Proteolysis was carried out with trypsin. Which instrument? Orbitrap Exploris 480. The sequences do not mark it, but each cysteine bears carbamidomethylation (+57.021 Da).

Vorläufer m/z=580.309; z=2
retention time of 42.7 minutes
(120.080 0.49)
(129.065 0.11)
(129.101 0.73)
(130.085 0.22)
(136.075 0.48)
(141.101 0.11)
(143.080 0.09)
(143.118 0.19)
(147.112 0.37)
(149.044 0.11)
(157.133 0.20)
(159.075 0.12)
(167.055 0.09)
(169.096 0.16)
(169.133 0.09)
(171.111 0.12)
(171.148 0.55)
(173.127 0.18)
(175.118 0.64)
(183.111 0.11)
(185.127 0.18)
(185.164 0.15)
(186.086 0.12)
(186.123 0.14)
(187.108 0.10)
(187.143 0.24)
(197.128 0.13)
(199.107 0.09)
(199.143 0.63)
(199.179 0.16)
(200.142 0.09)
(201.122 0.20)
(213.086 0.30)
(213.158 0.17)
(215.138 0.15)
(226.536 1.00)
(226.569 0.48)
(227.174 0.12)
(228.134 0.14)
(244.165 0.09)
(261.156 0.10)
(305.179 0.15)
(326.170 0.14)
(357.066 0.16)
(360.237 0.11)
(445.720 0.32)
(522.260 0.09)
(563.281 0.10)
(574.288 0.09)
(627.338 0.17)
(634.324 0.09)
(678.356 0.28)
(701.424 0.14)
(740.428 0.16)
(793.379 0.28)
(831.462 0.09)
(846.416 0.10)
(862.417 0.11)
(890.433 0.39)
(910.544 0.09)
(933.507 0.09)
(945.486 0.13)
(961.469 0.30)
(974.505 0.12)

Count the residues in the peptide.
13 residues in total.

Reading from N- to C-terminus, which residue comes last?
It is lysine (K).

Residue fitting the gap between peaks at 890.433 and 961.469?
Difference 71.036, in line with alanine (A) (residue mass 71.037).

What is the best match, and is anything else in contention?
1. VVAPDVGGGFGGK | secure

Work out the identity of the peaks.
imm F	120.080
y1-H2O+	129.101
y1-NH3+	130.085
y1+	147.112
a2+	171.148
y2-H2O+	186.123
y2-NH3+	187.108
b2+	199.143
y3+	261.156
y10++	445.720
y6+	522.260
y8+	678.356
y9+	793.379
y10+	890.433
y11+	961.469

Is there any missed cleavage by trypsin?
None present.

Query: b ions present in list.
b2.

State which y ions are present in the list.
y1, y3, y6, y8, y9, y10 and y11.